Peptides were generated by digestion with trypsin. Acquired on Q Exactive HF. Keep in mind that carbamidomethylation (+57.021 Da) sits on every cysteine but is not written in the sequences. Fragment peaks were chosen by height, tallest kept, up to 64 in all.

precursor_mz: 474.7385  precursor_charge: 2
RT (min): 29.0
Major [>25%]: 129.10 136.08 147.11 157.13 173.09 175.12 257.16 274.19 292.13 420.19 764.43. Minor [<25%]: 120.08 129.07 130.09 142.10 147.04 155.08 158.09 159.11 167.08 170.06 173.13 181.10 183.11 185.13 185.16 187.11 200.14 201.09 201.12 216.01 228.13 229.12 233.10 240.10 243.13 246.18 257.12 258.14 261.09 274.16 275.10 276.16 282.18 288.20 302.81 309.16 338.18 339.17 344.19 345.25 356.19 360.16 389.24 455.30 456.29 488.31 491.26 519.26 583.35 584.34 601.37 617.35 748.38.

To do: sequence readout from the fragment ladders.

The precursor ion at m/z 474.7385 carries charge 2+, so its neutral mass is 947.462 Da.

y ladder, starting at 19.018 for water plus a proton, read from the C-terminus:
y1 147.11: +128.09 = K
y2 276.16: +129.05 = E
y3 389.24: +113.08 = L/I
y4 488.31: +99.07 = V
y5 617.35: +129.04 = E
y6 748.38: +131.03 = M
Mass difference, last y ion to MH+: 200.09 = a gap that fits A + E (order open)

Together the steps give [200.09]MEVLEK, with each open stretch written as its mass. Each L may be isoleucine.

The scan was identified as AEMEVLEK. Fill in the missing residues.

200.09 = AE (calculated 200.080)
The peptide's calculated mass is 947.463 Da.

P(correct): 0.99
Fragment assignments: y1-18 129.10, y1-17 130.09, y1 147.11, a2 173.09, b2 201.09, y2-18 258.14, y2 276.16, y3 389.24, y4 488.31, y5 617.35, y6 748.38